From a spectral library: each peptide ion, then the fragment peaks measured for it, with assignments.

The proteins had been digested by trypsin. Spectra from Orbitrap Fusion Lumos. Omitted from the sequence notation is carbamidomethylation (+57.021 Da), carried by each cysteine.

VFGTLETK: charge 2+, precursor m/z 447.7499
120.081 85 imm. F
129.102 25 y1-H2O
130.086 8 y1-NH3
136.076 16
141.066 6 internal GT-H2O
147.113 19 y1
159.076 8 internal GT
175.119 14
187.071 7
219.149 65 a2
230.150 7 y2-H2O
243.134 10 internal LE
247.144 8 b2
248.161 47 y2
254.150 21
276.165 6
306.145 9 internal FGT
333.104 9
344.182 7 internal TLE
359.029 6
359.194 28 y3-H2O
361.027 45
377.203 17 y3
401.206 11 internal GTLE
409.218 13
484.243 6
490.288 15 y4
502.256 7
579.325 19
591.337 11 y5
630.346 15 y6-H2O
632.243 7
648.357 100 y6
676.278 7
708.368 14
719.051 14
777.413 12 y7-H2O
795.425 60 y7
834.413 20
893.465 11
Certainty: 99%

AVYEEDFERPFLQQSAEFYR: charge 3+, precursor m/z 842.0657
171.113 13 b2
175.119 19 y1
204.134 13
242.150 14 internal LQ
257.125 22 internal QQ
265.118 33 internal YE-CO
285.120 19
293.112 16 internal YE
327.131 15
353.182 11
448.274 12
485.250 12 y3
544.271 89
724.422 22
737.464 17
772.367 17 y6
843.968 17
845.364 13
958.448 24 y15-NH3++
972.482 12
1022.987 14
1028.477 14 y8
1035.623 44
1071.531 18
1084.530 19
1141.563 14 y9
1183.606 20
1219.697 28
1314.640 15
1385.680 59 y11
1541.792 25 y12
1598.899 34
1667.914 35
1817.886 89 y14
1913.049 68
1932.920 45 y15
2061.958 100 y16
2172.996 19 y17-H2O
2190.996 96 y17
2354.050 100 y18
Certainty: 99%

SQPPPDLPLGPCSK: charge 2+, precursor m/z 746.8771
129.102 3 y1-H2O
147.112 2 y1
169.097 3
175.119 4
181.060 2
195.113 3 internal PP
201.123 4
213.087 5 internal PD
216.098 11 b2
234.144 2 y2
310.140 5 internal PPD
317.193 2
326.172 4 internal PDL
341.218 2
359.171 8
407.194 4 internal PPPD
423.222 3 internal PPDL
472.252 4
491.229 5 y4
520.280 3
548.251 8 y5
601.299 2
633.357 2 internal PPDLPL
661.329 2 y6
688.868 3
689.369 5
740.377 2 y7-H2O
758.386 32 y7
787.435 3
871.469 9 y8
885.440 10
978.506 5
979.494 4
986.497 5 y9
987.487 2
1083.546 45 y10
1180.599 100 y11
1211.567 3
1277.650 44 y12
1491.750 65
Certainty: 99%

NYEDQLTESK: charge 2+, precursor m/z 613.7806
129.102 21 y1-H2O
130.086 7 y1-NH3
136.076 56 imm. Y
146.060 9
147.113 15 y1
175.119 11
191.081 9
200.139 10
228.134 6
233.092 29
234.145 31 y2
244.093 12 internal DQ
250.119 100 a2
251.102 6
261.087 13 b2-NH3
265.118 8
278.114 17 b2
345.177 18 y3-H2O
355.125 12 internal EDQ-H2O
355.236 7
363.188 14 y3
373.135 8 internal EDQ
403.157 8
407.157 8 b3
431.262 8
440.214 6
464.235 45 y4
551.249 8
569.260 12
577.319 22 y5
688.355 19 y6-NH3
705.380 21 y6
820.406 61 y7
886.388 9
931.439 30 y8-H2O
949.451 95 y8
999.467 16
1098.459 6
1112.510 7 y9
1122.496 35
Certainty: 99%